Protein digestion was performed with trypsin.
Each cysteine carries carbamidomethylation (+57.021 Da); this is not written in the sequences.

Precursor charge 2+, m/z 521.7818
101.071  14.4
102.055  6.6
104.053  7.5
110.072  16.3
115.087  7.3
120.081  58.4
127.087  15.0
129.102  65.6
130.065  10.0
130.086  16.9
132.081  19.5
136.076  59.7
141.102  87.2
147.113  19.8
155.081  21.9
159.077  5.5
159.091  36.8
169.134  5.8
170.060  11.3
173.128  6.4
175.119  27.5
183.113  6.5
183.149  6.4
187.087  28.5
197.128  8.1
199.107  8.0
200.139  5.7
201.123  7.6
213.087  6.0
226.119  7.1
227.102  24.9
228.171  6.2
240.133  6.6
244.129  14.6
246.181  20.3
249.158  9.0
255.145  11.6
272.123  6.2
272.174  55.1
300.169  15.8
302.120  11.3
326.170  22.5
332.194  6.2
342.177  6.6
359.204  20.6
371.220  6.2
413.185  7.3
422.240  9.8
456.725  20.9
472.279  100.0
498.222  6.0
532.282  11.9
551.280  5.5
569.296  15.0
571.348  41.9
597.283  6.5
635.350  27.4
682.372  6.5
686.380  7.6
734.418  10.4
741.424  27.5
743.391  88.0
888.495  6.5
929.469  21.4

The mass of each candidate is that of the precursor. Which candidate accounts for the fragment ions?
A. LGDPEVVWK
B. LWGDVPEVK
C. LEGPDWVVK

Candidate B, LWGDVPEVK. Number of matched b and y ions: 2 for A, 8 for B and 3 for C.

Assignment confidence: very strong
Matched peaks: y4 = 472.279, y7 = 743.391, y1-H2O = 129.102, a2 = 272.174, y5 = 571.348, imm(W) = 159.091, internal-VPE = 326.170, y8 = 929.469, y8-NH3 2+ = 456.725, y2 = 246.181, y1 = 147.113, y1-NH3 = 130.086, b2 = 300.169, y6 = 686.380, imm(E) = 102.055, y2-H2O = 228.171, internal-GDV = 272.123